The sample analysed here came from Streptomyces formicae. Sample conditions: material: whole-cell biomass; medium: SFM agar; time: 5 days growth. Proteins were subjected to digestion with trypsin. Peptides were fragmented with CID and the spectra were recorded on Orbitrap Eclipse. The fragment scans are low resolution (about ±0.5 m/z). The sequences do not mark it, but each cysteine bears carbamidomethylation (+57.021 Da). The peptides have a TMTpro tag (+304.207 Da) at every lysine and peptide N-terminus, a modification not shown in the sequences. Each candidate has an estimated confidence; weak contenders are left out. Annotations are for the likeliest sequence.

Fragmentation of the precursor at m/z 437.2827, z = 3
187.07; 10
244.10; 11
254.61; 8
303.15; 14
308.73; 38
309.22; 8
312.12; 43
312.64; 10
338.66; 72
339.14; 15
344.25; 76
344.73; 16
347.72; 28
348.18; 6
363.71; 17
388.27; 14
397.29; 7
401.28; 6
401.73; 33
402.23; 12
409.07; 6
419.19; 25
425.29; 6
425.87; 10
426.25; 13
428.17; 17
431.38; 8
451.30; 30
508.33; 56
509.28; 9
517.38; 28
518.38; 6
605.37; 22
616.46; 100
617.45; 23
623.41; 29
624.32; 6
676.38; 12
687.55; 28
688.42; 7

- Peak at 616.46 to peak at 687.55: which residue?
  Between the peaks lies a gap of 71.09, matching alanine (A), for which the residue mass is 71.04.

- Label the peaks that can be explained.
  y(1) = 451.30, y(2) = 508.33, y(3) = 623.41, y(3)^2+ = 312.12, y(4)^2+ = 347.72, y(5)^2+ = 397.29, b(2) = 517.38, b(3) = 616.46, b(3)^2+ = 308.73, b(4) = 687.55, b(4)^2+ = 344.25, b(5)^2+ = 401.73, y(3)-H2O = 605.37, y(4)-H2O = 676.38, y(5)-H2O^2+ = 388.27, precursor-H2O^3+ = 431.38, y(2) 13C = 509.28, b(2) 13C = 518.38, b(3) 13C = 617.45, y(3) 13C = 624.32, b(4) 13C = 688.42

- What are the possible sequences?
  {"VLVADGK": 0.99}